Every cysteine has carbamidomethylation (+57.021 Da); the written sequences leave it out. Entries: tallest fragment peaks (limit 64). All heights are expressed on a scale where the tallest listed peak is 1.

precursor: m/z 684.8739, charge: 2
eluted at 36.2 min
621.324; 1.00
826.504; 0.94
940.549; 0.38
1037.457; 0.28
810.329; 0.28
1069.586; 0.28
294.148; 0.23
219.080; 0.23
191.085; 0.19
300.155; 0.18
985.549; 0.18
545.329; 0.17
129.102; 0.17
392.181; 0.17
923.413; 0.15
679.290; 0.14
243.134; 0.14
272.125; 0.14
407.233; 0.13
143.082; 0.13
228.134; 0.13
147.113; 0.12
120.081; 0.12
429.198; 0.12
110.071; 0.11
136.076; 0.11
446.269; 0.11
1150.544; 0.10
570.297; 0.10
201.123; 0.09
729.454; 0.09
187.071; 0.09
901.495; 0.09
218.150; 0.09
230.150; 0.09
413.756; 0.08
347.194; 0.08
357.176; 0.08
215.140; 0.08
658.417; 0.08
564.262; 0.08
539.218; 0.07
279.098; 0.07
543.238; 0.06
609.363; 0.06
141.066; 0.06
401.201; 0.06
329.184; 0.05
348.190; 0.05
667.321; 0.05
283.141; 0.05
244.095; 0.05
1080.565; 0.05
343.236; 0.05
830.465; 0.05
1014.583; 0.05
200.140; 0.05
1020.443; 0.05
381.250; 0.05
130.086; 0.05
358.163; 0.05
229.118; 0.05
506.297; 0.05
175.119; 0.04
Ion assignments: {"y1-H2O": 129.10, "y1-NH3": 130.09, "y1": 147.11, "b2": 187.07, "y2-H2O": 200.14, "y2-NH3": 201.12, "y2": 218.15, "internal-NPA": 283.14, "b3": 300.16, "y3-H2O": 329.18, "y3": 347.19, "internal-IEN": 357.18, "internal-DIE": 358.16, "internal-PAIV": 381.25, "a4": 401.20, "y8++": 413.76, "b4": 429.20, "y4": 446.27, "b5": 543.24, "y5": 545.33, "internal-PAIVVE": 609.36, "y6": 658.42, "y7": 729.45, "y8": 826.50, "y9": 940.55, "y10": 1069.59}
Peptide call: ADIENPAIVVEAK - secure, 99%
Mods: none
Molecular formula: C60H101N15O21
Calculated monoisotopic mass: 1367.7296 Da
Bonds covered: 11 of 12
Order not shown by the fragments: A1-D2
Likely co-fragmented peptide: SMINLMDTDGSGK/2 at m/z 684.82, with b2 219.08, y4 348.19, y6 564.26, y7 679.29, y8 810.33, y9 923.41, y10 1037.46, y11 1150.54

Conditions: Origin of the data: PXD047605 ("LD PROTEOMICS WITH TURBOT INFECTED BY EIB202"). Organism of origin: Scophthalmus maximus. Recorded for this sample: material: liver lipid droplets; time: 48 hours post-injection; treatment: PBS injection (control). The protease here was trypsin. The spectra come from Q Exactive HF, and fragmentation was by HCD.